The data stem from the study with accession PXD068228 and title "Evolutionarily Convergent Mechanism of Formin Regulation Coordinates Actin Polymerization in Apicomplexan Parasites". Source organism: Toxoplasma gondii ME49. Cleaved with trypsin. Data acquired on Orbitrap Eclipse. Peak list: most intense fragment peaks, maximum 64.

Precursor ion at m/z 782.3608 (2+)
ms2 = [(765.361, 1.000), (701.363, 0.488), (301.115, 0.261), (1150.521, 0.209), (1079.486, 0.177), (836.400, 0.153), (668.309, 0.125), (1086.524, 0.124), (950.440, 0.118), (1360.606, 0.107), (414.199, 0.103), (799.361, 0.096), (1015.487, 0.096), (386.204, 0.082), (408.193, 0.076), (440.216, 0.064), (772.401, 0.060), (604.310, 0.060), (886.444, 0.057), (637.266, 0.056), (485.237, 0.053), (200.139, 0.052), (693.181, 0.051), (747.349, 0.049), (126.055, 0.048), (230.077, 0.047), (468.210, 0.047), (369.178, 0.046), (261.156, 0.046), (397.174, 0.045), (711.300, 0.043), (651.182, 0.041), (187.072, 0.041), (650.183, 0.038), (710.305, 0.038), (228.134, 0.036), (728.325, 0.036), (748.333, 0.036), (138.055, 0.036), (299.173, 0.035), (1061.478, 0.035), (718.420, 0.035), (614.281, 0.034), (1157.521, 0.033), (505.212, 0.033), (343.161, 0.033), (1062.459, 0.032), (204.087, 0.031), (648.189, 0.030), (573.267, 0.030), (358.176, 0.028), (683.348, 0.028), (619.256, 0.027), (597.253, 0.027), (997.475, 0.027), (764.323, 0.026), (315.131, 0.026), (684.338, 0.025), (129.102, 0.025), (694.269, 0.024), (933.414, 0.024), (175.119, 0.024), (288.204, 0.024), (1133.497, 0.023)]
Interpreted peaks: y2 +NK at 261.156, y3 +M[Oxidation] at 408.193, y5 +PY at 668.309, y6 +P at 765.361, y7 +A at 836.400, y8 +N at 950.440, y9 +E at 1079.486, y10 +A at 1150.521, b2 +AD at 187.072, b3 +N at 301.115, b4 +L at 414.199, b5 +A at 485.237, b6 +E at 614.281, b7 +N at 728.325, b8 +A at 799.361, y1-H2O at 129.102, y5-CH4SO at 604.310, y6-CH4SO at 701.363, y6-NH3 at 748.333, y7-CH4SO at 772.401, y8-CH4SO at 886.444, y8-NH3 at 933.414, y9-CH4SO at 1015.487, y9-H2O at 1061.478, y9-NH3 at 1062.459, y10-CH4SO at 1086.524, y10-NH3 at 1133.497, b4-NH3 at 397.174, b5-NH3 at 468.210, b6-NH3 at 597.253, b7-NH3 at 711.300, a4 at 386.204, int(NL-CO) at 200.139, int(NL) at 228.134, int(DN) at 230.077, int(NLA) at 299.173, int(AEN) at 315.131, int(DNL) at 343.161, int(PPY) at 358.176, int(PPYM[Oxidation]) at 505.212, int(PPYM[Oxidation]N) at 619.256
Proposed sequence: ADNLAENAPPYM[Oxidation]NK
Reliability: very high
PTMs: oxidation on M12; Precursor mass error: +2.3 ppm; Explained intensity: 82%; Backbone bonds with an ion: 10 of 13; Neutral mass: 1562.707 Da